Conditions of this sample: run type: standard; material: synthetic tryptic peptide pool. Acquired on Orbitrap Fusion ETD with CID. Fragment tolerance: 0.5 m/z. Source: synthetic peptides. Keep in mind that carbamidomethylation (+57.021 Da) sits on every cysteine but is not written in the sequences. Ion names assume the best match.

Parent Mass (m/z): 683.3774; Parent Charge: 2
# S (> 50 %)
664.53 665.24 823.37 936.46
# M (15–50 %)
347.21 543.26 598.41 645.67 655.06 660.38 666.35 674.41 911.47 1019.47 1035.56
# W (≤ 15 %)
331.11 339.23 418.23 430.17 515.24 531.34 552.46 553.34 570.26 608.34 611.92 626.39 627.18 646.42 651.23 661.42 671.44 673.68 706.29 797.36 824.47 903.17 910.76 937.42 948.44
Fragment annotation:
331.11 → b3
347.21 → y3
418.23 → y4
430.17 → b4
515.24 → a5
531.34 → y5
543.26 → b5
598.41 → y10^2
660.38 → y6
661.42 → y6 iso1
674.41 → prec-H2O^2
706.29 → b6
823.37 → y7
824.47 → y7 iso1
936.46 → y8
937.42 → y8 iso1
948.44 → b8
1019.47 → b9
1035.56 → y9
Peptide: LGCVLYELASLK [very strong]
Molecular formula: C62H104N14O18S; Error: +2.1 ppm; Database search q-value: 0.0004; Observed mass: 1364.740 Da; Cleavage: one end was not made by the enzyme; Order taken from the database: L1-G2, S10-K12